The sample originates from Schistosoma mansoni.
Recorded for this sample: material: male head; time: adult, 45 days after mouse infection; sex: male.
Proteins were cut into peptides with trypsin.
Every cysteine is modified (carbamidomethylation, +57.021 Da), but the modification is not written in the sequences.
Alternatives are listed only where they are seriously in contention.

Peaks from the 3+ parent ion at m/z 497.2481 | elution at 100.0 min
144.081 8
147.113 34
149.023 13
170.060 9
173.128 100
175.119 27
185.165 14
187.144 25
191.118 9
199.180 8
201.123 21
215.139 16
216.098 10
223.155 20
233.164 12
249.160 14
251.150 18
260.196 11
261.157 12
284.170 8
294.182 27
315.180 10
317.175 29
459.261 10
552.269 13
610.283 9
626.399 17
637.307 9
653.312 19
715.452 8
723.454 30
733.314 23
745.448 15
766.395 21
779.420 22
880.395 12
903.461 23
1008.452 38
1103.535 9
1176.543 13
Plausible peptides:
- TVWAEHLTEEFK (near certain)
Mods: none
Elemental formula: C69H100N16O21
Calculated mass: 1488.7249 Da
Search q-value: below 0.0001
Protein match: Putative 60s ribosomal protein L3 (A0A3Q0KFH7)
Location: 104-115
Precursor neutral mass: 1488.722 Da
Peak identities: 147.113 = y1 | 173.128 = a2 | 201.123 = b2 | 294.182 = y2 | 552.269 = y4 | 653.312 = y5 | 766.395 = y6 | 903.461 = y7 | 1103.535 = y9